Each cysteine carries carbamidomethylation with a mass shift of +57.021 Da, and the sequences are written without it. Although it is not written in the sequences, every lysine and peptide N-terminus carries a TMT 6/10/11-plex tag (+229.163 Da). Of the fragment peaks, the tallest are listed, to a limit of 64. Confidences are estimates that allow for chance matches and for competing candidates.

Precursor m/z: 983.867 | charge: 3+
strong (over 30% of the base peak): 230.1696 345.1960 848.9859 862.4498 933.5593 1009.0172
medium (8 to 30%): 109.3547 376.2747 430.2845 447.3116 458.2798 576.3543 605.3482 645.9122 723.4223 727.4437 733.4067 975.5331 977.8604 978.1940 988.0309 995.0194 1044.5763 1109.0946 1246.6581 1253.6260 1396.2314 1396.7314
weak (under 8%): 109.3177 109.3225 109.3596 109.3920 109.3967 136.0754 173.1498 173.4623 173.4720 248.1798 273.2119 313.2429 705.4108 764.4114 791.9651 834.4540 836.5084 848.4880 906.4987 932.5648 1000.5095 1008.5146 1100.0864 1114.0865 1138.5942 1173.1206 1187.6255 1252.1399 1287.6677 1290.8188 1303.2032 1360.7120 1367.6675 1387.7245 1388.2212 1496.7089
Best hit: DIFQELYDNEYKPLFEAK
Confidence: 0.99
Also possible: nothing close
Modifications: only the fixed ones; Molecular formula: C130[13C]12H212N25[15N]3O39; Explained intensity: 83%; Bonds covered: 17 of 17; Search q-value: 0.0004; Protein: Isocitrate dehydrogenase [NADP] (CTHT_0046180, G0S9K2); Location: 293-310; Organism: Chaetomium thermophilum; Order taken from the database: none
Fragment assignments:
  136.0754 immonium Y
  230.1696 cleaved tag
  345.1960 b1
  376.2747 y1
  430.2845 a2
  447.3116 y2
  458.2798 b2
  576.3543 y3
  605.3482 b3
  645.9122 y7++
  705.4108 y4-H2O
  723.4223 y4
  727.4437 y8++
  733.4067 b4
  764.4114 NEYK internal
  791.9651 y9++
  834.4540 a5
  836.5084 y5
  848.9859 y10++
  862.4498 b5
  906.4987 y11++
  933.5593 y6
  975.5331 b6
  977.8604 parent-H2O+++
  978.1940 parent-NH3+++
  988.0309 y12++
  1000.5095 b12-NH3++
  1009.0172 b12++
  1044.5763 y13++
  1100.0864 y14-H2O++
  1109.0946 y14++
  1114.0865 b14++
  1138.5942 b7
  1173.1206 y15++
  1187.6255 b15++
  1246.6581 y16++
  1252.1399 b16++
  1253.6260 b8
  1287.6677 b17++
  1290.8188 y7
  1303.2032 y17++
  1367.6675 b9
  1496.7089 b10

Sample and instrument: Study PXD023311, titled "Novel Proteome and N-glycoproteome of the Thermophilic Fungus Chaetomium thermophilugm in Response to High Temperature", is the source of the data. Species: Thermochaetoides thermophila. Experimental condition: strain: CGMCC 3.17990; material: mycelium; medium: CCM medium; time: 3 days growth; temperature: 30, 50 and 55 °C mixed in one TMT set; fraction: 2. Protein cleavage by trypsin. Recorded with HCD fragmentation (instrument: Q Exactive Plus).